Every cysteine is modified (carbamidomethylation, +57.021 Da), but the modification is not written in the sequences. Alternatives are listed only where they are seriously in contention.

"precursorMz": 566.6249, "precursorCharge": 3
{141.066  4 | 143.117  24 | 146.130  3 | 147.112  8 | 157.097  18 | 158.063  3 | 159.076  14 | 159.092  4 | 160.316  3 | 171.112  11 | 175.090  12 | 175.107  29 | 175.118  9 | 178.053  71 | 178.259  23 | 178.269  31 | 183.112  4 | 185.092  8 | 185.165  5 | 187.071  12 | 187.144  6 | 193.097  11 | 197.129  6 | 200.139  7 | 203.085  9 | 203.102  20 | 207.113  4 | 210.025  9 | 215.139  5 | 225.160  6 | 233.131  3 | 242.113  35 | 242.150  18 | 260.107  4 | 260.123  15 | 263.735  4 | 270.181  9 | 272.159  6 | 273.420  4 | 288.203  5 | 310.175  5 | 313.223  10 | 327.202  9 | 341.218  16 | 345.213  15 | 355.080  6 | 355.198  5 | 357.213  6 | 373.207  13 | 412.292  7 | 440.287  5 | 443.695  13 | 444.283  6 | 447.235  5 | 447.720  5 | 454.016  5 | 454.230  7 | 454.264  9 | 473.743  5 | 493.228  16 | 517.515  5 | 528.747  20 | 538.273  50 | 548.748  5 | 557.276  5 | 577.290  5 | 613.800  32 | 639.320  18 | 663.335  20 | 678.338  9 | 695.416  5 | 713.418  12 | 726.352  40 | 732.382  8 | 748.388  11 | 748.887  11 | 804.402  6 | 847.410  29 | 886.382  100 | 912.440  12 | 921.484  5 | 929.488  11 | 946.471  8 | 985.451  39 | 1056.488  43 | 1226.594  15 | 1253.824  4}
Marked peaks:
175.118  y1
538.273  y4
639.320  y5
726.352  y6
886.382  y7
443.695  y7++
985.451  y8
493.228  y8++
1056.488  y9
528.747  y9++
1226.594  y11
613.800  y11++
663.335  y12++
748.388  y14++
203.102  b2
260.123  b3
373.207  b4
713.418  b8
185.092  b2-H2O
242.113  b3-H2O
355.198  b4-H2O
454.264  b5-H2O
175.107  a2
345.213  a4
141.066  int. TG-H2O
143.117  int. GL-CO
157.097  int. VG
159.076  int. TG
171.112  int. GL
242.150  int. GLA
260.107  int. VC
270.181  int. GLV
272.159  int. TGL
327.202  int. GLVG
341.218  int. VGLA
748.887  y14++ M+1
Peptide candidates:
1) TTGLVGLAVCSTPHER, secure
Molecular formula: C71H120N22O24S
Matched intensity: 62%
Backbone bonds with an ion: 11 of 15
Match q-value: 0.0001
Observed mass: 1696.853 Da
Order not shown by the fragments: G6-L7, P13-E15

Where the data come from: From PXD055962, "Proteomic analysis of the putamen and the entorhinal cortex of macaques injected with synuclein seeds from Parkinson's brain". Sample conditions: organism: Papio (baboon). Protein digestion was performed with trypsin. For these measurements the instrument was Orbitrap Fusion Lumos and fragmentation was done by HCD.